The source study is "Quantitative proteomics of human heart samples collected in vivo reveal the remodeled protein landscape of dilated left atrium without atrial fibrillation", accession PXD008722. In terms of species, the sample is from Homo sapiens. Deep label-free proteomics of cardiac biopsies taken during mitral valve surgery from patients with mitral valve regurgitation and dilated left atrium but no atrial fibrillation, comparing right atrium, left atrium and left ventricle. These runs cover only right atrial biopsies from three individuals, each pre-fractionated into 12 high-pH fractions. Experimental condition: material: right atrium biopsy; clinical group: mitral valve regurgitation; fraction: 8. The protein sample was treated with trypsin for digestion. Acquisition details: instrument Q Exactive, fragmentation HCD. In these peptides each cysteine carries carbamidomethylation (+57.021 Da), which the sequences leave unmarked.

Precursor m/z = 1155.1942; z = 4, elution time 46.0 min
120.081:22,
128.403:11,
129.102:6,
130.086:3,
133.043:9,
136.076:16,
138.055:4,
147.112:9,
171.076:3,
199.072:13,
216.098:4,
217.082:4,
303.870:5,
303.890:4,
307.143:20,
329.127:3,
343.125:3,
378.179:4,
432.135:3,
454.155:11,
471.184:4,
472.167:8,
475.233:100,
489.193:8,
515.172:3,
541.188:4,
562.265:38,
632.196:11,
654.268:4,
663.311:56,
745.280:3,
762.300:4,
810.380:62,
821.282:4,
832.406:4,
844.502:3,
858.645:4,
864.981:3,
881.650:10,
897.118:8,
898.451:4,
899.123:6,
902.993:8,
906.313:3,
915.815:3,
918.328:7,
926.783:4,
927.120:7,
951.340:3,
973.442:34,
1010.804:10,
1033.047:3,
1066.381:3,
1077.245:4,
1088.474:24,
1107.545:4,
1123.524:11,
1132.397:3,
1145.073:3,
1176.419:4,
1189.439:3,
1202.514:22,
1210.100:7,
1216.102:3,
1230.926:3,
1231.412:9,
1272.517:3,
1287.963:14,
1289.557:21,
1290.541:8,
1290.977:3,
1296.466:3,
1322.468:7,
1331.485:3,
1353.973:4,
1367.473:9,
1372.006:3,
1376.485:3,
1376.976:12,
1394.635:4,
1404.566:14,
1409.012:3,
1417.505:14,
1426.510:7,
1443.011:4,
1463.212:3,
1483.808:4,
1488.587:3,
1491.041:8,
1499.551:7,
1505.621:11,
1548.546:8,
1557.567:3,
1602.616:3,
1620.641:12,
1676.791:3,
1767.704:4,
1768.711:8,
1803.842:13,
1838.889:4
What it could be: {"QSGSECICM[Oxidation]SPEEDCSHHSEDLCVFDTDSNDYFTSPACK": "99%"}
Modifications: oxidation on M9
Molecular formula: C185H273N51O76S6
Theoretical neutral mass: 4616.7389 Da
Bonds covered: 20 of 38
Source protein: Complement component C6 (C6, P13671)
Precursor neutral mass: 4616.748 Da
Residues the ladder does not order: Q1-S2, G3-E5, C6-I7, C8-L22
Peak identities: {"120.081": "imm F", "129.102": "y1-H2O", "130.086": "y1-NH3", "133.043": "imm C(cam)", "136.076": "imm Y", "147.112": "y1", "199.072": "b2-NH3", "216.098": "b2", "217.082": "int SE", "307.143": "y2", "329.127": "int PAC", "343.125": "b4-NH3", "378.179": "y3", "432.135": "int DSND", "471.184": "b5-H2O", "472.167": "b5-NH3", "475.233": "y4", "489.193": "b5", "562.265": "y5", "632.196": "b6-NH3", "663.311": "y6", "745.280": "b7-NH3", "762.300": "b7", "810.380": "y7", "973.442": "y8", "1088.474": "y9", "1202.514": "y10", "1230.926": "b21-H2O^2", "1231.412": "b21-NH3^2", "1272.517": "y11-NH3", "1287.963": "b22-NH3^2", "1289.557": "y11", "1296.466": "b22^2", "1367.473": "b23-H2O^2", "1376.485": "b23^2", "1404.566": "y12", "1417.505": "b24-NH3^2", "1488.587": "y13-NH3", "1491.041": "b25-NH3^2", "1499.551": "b25^2", "1505.621": "y13", "1548.546": "b26-NH3^2", "1620.641": "y14", "1767.704": "y15", "1768.711": "y15 M+1"}